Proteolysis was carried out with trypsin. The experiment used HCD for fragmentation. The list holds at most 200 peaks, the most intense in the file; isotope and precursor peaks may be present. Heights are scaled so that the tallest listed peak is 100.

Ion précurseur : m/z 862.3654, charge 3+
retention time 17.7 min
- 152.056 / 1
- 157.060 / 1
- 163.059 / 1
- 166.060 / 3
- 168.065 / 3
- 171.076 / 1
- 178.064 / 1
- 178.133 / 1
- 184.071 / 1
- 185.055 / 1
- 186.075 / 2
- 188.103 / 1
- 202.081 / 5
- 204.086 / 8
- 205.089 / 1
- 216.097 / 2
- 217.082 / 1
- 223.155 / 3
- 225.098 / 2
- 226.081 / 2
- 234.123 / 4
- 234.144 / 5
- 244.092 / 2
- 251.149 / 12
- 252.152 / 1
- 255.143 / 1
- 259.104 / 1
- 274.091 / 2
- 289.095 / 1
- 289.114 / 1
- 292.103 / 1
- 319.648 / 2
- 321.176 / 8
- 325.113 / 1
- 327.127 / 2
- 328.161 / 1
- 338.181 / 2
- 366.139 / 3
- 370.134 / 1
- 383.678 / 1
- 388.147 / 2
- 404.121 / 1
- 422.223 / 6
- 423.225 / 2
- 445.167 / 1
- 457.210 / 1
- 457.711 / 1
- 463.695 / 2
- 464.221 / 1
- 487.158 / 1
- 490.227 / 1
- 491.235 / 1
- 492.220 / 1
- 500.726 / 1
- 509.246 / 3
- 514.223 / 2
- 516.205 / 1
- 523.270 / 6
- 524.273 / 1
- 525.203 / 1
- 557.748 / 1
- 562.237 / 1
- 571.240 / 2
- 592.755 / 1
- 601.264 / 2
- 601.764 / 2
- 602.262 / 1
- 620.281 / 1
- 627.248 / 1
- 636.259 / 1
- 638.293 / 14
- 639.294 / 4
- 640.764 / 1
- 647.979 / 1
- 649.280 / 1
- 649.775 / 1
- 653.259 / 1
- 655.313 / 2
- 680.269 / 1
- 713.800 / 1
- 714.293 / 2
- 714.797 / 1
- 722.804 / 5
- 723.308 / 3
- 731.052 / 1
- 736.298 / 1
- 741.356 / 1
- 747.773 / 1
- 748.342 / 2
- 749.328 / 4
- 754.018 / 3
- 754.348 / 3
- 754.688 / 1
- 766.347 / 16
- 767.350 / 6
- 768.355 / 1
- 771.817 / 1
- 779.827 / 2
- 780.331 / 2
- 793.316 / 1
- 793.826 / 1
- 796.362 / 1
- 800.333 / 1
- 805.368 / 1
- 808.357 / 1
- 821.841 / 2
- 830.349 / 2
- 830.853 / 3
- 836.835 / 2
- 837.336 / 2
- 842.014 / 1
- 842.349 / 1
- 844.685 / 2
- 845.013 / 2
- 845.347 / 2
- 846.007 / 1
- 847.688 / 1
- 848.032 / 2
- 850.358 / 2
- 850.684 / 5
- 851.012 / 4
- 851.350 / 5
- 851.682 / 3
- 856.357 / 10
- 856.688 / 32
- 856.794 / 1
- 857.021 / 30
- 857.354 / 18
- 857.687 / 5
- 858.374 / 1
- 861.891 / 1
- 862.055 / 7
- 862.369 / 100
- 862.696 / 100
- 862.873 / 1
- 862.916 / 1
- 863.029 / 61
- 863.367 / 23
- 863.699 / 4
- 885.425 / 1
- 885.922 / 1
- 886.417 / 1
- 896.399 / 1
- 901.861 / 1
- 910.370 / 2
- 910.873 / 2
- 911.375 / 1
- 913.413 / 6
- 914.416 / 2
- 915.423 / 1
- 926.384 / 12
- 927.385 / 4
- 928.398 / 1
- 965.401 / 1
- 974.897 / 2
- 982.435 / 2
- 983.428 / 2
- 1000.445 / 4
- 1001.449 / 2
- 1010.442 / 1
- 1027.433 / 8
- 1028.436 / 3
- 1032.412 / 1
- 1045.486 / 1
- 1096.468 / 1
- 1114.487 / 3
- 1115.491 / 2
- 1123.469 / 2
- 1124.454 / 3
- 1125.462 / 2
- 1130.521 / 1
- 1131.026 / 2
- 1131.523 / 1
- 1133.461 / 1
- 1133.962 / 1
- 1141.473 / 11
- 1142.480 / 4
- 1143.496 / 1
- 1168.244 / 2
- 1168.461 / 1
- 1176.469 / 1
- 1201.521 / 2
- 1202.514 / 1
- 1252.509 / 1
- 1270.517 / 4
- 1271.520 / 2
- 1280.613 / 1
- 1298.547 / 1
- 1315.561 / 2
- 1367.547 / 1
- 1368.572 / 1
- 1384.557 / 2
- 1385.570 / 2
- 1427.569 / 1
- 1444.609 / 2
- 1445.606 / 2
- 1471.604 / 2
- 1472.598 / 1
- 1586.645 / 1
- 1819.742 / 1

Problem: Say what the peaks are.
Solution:
234.144 → y2
321.176 → y3
422.223 → y4
523.270 → y5
926.384 → y8
463.695 → y8++
1027.433 → y9
514.223 → y9++
1141.473 → y10
571.240 → y10++
1270.517 → y11
1384.557 → y12
1471.604 → y13
736.298 → y13++
793.316 → y14++
836.835 → y15++
1124.454 → y20++
251.149 → b2
338.181 → b3
509.246 → b5
638.293 → b6
319.648 → b6++
766.347 → b7
383.678 → b7++
913.413 → b8
457.210 → b8++
1000.445 → b9
500.726 → b9++
1114.487 → b10
557.748 → b10++
1201.521 → b11
601.264 → b11++
1315.561 → b12
1444.609 → b13
722.804 → b13++
779.827 → b14++
830.349 → b15++
910.370 → b16++
1176.469 → b21++
1123.469 → y10-H2O
562.237 → y10-H2O++
1252.509 → y11-H2O
627.248 → y11-NH3++
491.235 → b5-H2O
492.220 → b5-NH3
620.281 → b6-H2O
748.342 → b7-H2O
982.435 → b9-H2O
983.428 → b9-NH3
1096.468 → b10-H2O
592.755 → b11-NH3++
1298.547 → b12-NH3
649.280 → b12-H2O++
649.775 → b12-NH3++
1427.569 → b13-NH3
713.800 → b13-H2O++
714.293 → b13-NH3++
821.841 → b15-NH3++
901.861 → b16-NH3++
223.155 → a2
856.357 → prec-H2O+++
856.688 → prec-NH3+++
184.071 → int. SN-H2O
188.103 → int. NT-CO
202.081 → int. SN
216.097 → int. NT
217.082 → int. DT
225.098 → int. HS
226.081 → int. NE-H2O
244.092 → int. NE
259.104 → int. SGN
289.095 → int. C[Carbamidomethyl]Q
289.114 → int. SNS
388.147 → int. SGNE
404.121 → int. C[Carbamidomethyl]QD
445.167 → int. NSNE
252.152 → b2 iso1
423.225 → y4 iso1
524.273 → y5 iso1
601.764 → b11++ iso1
602.262 → b11++ iso2
639.294 → b6 iso1
714.797 → b13-NH3++ iso1
723.308 → b13++ iso1
767.350 → b7 iso1
768.355 → b7 iso2
780.331 → b14++ iso1
830.853 → b15++ iso1
837.336 → y15++ iso1
857.021 → prec-NH3+++ iso1
857.354 → prec-NH3+++ iso2
857.687 → prec-NH3+++ iso3
910.873 → b16++ iso1
911.375 → b16++ iso2
914.416 → b8 iso1
915.423 → b8 iso2
927.385 → y8 iso1
1001.449 → b9 iso1
1028.436 → y9 iso1
1115.491 → b10 iso1
1142.480 → y10 iso1
1202.514 → b11 iso1
1271.520 → y11 iso1
1385.570 → y12 iso1
1445.606 → b13 iso1
1472.598 → y13 iso1

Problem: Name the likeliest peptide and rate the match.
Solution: LHSGNEQFSNSNENTC[Carbamidomethyl]QDTTSSK
Certainty: firm, 99%
Could also be: none found